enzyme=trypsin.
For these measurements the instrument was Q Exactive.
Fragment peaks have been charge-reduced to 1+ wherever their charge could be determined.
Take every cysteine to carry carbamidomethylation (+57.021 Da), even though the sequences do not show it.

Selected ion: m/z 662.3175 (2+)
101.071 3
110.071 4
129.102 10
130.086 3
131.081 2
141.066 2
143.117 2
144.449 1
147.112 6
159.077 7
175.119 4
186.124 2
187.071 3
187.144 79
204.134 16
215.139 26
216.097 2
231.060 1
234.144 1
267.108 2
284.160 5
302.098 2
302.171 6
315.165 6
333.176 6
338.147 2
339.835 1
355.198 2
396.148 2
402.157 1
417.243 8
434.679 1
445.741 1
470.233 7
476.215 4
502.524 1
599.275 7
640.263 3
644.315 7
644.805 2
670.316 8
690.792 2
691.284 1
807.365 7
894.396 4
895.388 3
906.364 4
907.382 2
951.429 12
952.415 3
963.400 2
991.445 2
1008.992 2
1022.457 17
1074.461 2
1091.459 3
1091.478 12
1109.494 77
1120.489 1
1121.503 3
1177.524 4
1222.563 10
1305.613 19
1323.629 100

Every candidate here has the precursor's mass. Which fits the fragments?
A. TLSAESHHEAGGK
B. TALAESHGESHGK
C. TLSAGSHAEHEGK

C. The b and y ion matches total 11 for A, 5 for B and 18 for C.

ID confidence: firm
Peak labels: imm. H = 110.071, y1-H2O = 129.102, y1-NH3 = 130.086, int SA-CO = 131.081, int SA-H2O = 141.066, y1 = 147.112, int SA = 159.077, y2-H2O = 186.124, int EG = 187.071, a2 = 187.144, y2 = 204.134, b2 = 215.139, int SAG = 216.097, int EH = 267.108, b3-H2O = 284.160, b3 = 302.171, y3-H2O = 315.165, y3 = 333.176, int HAE = 338.147, b4-H2O = 355.198, int EHE = 396.148, y4 = 470.233, y9^2 = 476.215, y5 = 599.275, y6 = 670.316, y7 = 807.365, y8 = 894.396, y9 = 951.429, b10 = 991.445, y10 = 1022.457, y11-H2O = 1091.478, y11 = 1109.494, b11 = 1120.489, b12 = 1177.524, y12 = 1222.563, prec = 1323.629